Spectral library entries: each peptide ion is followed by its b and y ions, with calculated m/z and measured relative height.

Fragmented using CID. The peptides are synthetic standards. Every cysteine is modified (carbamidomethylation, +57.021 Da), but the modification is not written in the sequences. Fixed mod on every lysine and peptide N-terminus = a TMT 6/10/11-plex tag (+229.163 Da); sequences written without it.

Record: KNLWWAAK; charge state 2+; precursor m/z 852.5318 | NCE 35
376.276	93.0 = y(1)+
447.313	48.0 = y(2)+
500.821	19.0 = b(4)++
518.350	84.0 = y(3)+
559.321	15.0 = y(7)++
587.428	61.0 = b(1)+
593.860	12.0 = b(5)++
629.379	12.0 = b(6)++
664.898	27.0 = b(7)++
701.471	28.0 = b(2)+
704.429	100.0 = y(4)+
814.555	68.0 = b(3)+
890.509	68.0 = y(5)+
1000.634	77.0 = b(4)+
1003.593	24.0 = y(6)+
1117.636	56.0 = y(7)+
1186.714	64.0 = b(5)+
1257.751	65.0 = b(6)+
1328.788	59.0 = b(7)+

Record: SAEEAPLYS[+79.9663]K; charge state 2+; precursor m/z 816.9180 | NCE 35
317.202	5.0 = b(1)+
376.276	56.0 = y(1)+
388.239	7.0 = b(2)+
458.741	2.0 = y(5)++
517.282	31.0 = b(3)+
543.274	10.0 = y(2)+
558.781	2.0 = y(7)++
646.325	62.0 = b(4)+
658.820	4.0 = y(9)++
706.337	5.0 = y(3)+
717.362	100.0 = b(5)+
819.422	11.0 = y(4)+
916.474	36.0 = y(5)+
927.498	19.0 = b(7)+
987.511	25.0 = y(6)+
1090.562	21.0 = b(8)+
1116.554	2.0 = y(7)+
1257.560	2.0 = b(9)+
1316.634	1.0 = y(9)+

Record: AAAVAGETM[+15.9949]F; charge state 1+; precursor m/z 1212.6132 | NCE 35
372.244	3.0 = b(2)+
414.169	5.0 = y(3)+
443.282	15.0 = b(3)+
542.350	81.0 = b(4)+
543.212	61.0 = y(4)+
600.233	2.0 = y(5)+
613.387	77.0 = b(5)+
670.409	42.0 = b(6)+
671.271	51.0 = y(6)+
799.451	100.0 = b(7)+
841.376	2.0 = y(8)+
900.499	59.0 = b(8)+
912.413	2.0 = y(9)+
1047.534	23.0 = b(9)+

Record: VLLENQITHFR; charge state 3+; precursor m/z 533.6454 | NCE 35
175.119	3.0 = y(1)+
230.127	6.0 = y(3)++
280.651	10.0 = y(4)++
322.187	18.0 = y(2)+
329.239	3.0 = b(1)+
337.193	14.0 = y(5)++
401.222	5.0 = y(6)++
442.323	24.0 = b(2)+
458.243	37.0 = y(7)++
459.246	26.0 = y(3)+
522.765	25.0 = y(8)++
555.407	47.0 = b(3)+
560.294	100.0 = y(4)+
639.374	6.0 = b(9)++
673.378	50.0 = y(5)+
684.449	56.0 = b(4)+
712.909	10.0 = b(10)++
798.492	11.0 = b(5)+
801.437	7.0 = y(6)+
915.480	3.0 = y(7)+
926.551	23.0 = b(6)+
1039.635	3.0 = b(7)+
1140.683	2.0 = b(8)+

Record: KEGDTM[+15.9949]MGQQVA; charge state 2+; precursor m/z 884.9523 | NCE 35
317.182	1.0 = y(3)+
445.241	12.0 = y(4)+
568.805	5.0 = b(6)++
587.428	9.0 = b(1)+
633.302	3.0 = y(6)+
634.325	7.0 = b(7)++
662.836	6.0 = b(8)++
716.471	12.0 = b(2)+
726.865	24.0 = b(9)++
773.492	5.0 = b(3)+
780.338	1.0 = y(7)+
790.894	100.0 = b(10)++
840.428	84.0 = b(11)++
888.519	28.0 = b(4)+
989.567	6.0 = b(5)+
1136.602	6.0 = b(6)+
1182.477	2.0 = y(11)+
1267.643	5.0 = b(7)+
1324.664	4.0 = b(8)+
1452.723	6.0 = b(9)+

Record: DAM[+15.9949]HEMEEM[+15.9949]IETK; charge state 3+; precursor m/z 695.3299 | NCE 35
345.197	3.1 = b(1)+
350.668	6.2 = b(4)++
376.276	31.2 = y(1)+
415.189	28.1 = b(5)++
416.234	6.2 = b(2)+
477.323	59.4 = y(2)+
480.709	18.8 = b(6)++
545.231	46.9 = b(7)++
563.270	6.2 = b(3)+
606.366	100.0 = y(3)+
609.752	50.0 = b(8)++
628.309	6.2 = y(8)++
683.270	78.1 = b(9)++
700.329	3.1 = b(4)+
719.450	43.8 = y(4)+
739.812	50.0 = b(10)++
804.333	56.2 = b(11)++
829.371	9.4 = b(5)+
854.857	15.6 = b(12)++
866.485	21.9 = y(5)+
870.396	3.1 = y(12)++
960.412	6.2 = b(6)+
995.528	9.4 = y(6)+
1089.454	9.4 = b(7)+
1124.571	6.2 = y(7)+
1218.497	6.2 = b(8)+
1255.611	3.1 = y(8)+

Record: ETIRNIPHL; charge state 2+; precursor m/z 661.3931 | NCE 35
269.161	4.0 = y(2)+
359.213	5.0 = b(1)+
365.226	2.0 = b(4)++
366.214	17.0 = y(3)+
422.248	7.0 = b(5)++
460.260	3.0 = b(2)+
478.790	8.0 = b(6)++
479.298	4.0 = y(4)+
482.290	1.0 = y(8)++
527.316	16.0 = b(7)++
573.345	6.0 = b(3)+
593.341	3.0 = y(5)+
595.846	100.0 = b(8)++
729.446	3.0 = b(4)+
749.442	2.0 = y(6)+
843.489	8.0 = b(5)+
862.526	4.0 = y(7)+
956.573	26.0 = b(6)+
963.573	10.0 = y(8)+
1053.625	1.0 = b(7)+

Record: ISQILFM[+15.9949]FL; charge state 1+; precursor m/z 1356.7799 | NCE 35
430.286	4.0 = b(2)+
558.345	30.0 = b(3)+
671.429	52.0 = b(4)+
784.513	79.0 = b(5)+
931.581	100.0 = b(6)+
1014.533	62.0 = y(8)+
1078.617	54.0 = b(7)+
1225.685	61.0 = b(8)+

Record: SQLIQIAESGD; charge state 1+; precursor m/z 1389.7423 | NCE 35
445.261	14.0 = b(2)+
558.345	33.0 = b(3)+
671.429	49.0 = b(4)+
799.488	100.0 = b(5)+
912.572	81.0 = b(6)+
983.609	57.0 = b(7)+
1112.651	73.0 = b(8)+
1199.683	38.0 = b(9)+
1256.705	12.0 = b(10)+

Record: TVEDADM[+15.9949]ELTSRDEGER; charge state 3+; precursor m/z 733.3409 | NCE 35
361.183	25.0 = y(3)+
490.226	62.5 = y(4)+
531.762	25.0 = y(9)++
559.329	12.5 = b(3)+
669.801	50.0 = y(11)++
674.356	62.5 = b(4)+
727.315	25.0 = y(12)++
762.833	62.5 = y(13)++
797.385	12.5 = b(12)++
820.347	12.5 = y(14)++
854.898	100.0 = b(13)++
860.420	62.5 = b(6)+
919.420	25.0 = b(14)++
1012.452	37.5 = b(16)++

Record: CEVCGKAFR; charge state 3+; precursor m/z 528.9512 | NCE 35
175.119	16.0 = y(1)+
322.187	3.0 = y(2)+
390.201	16.0 = b(1)+
393.224	4.0 = y(3)+
404.256	12.0 = y(5)++
484.271	16.0 = y(6)++
519.243	54.0 = b(2)+
533.805	29.0 = y(7)++
596.815	77.0 = b(6)++
598.326	55.0 = y(8)++
618.312	50.0 = b(3)+
632.333	100.0 = b(7)++
705.867	81.0 = b(8)++
750.482	3.0 = y(4)+
778.343	5.0 = b(4)+
807.504	3.0 = y(5)+
835.364	2.0 = b(5)+
967.534	3.0 = y(6)+
1066.603	1.0 = y(7)+
1195.646	1.0 = y(8)+

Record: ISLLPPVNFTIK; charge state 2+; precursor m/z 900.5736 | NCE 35
343.254	7.0 = b(1)+
376.276	19.0 = y(1)+
430.286	13.0 = b(2)+
489.360	15.0 = y(2)+
524.324	1.0 = y(7)++
543.370	41.0 = b(3)+
572.850	9.0 = y(8)++
590.407	5.0 = y(3)+
629.392	5.0 = y(9)++
656.454	74.0 = b(4)+
685.934	2.0 = y(10)++
729.450	2.0 = y(11)++
737.476	7.0 = y(4)+
753.507	3.0 = b(5)+
850.560	2.0 = b(6)+
851.519	11.0 = y(5)+
949.628	3.0 = b(7)+
950.587	2.0 = y(6)+
1047.640	7.0 = y(7)+
1063.671	2.0 = b(8)+
1144.693	100.0 = y(8)+
1210.740	2.0 = b(9)+
1257.777	11.0 = y(9)+
1311.787	10.0 = b(10)+
1370.861	3.0 = y(10)+
1424.871	5.0 = b(11)+
1457.893	5.0 = y(11)+

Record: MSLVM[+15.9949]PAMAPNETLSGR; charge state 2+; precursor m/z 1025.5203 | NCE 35
319.172	1.0 = y(3)+
361.211	8.0 = b(1)+
432.257	3.0 = y(4)+
448.243	21.0 = b(2)+
533.304	27.0 = y(5)+
561.327	42.0 = b(3)+
573.782	1.0 = y(11)++
622.309	1.0 = y(12)++
660.395	83.0 = b(4)+
662.347	9.0 = y(6)+
745.361	7.0 = y(14)++
776.390	2.0 = y(7)+
807.431	47.0 = b(5)+
845.419	2.0 = y(16)++
873.442	36.0 = y(8)+
904.483	2.0 = b(6)+
944.480	30.0 = y(9)+
975.520	10.0 = b(7)+
1075.520	12.0 = y(10)+
1106.561	11.0 = b(8)+
1146.557	6.0 = y(11)+
1177.598	21.0 = b(9)+
1243.610	100.0 = y(12)+
1388.694	1.0 = b(11)+
1390.645	24.0 = y(13)+
1489.714	10.0 = y(14)+
1517.736	4.0 = b(12)+
1602.798	3.0 = y(15)+
1618.784	1.0 = b(13)+
1689.830	4.0 = y(16)+
1875.922	2.0 = b(16)+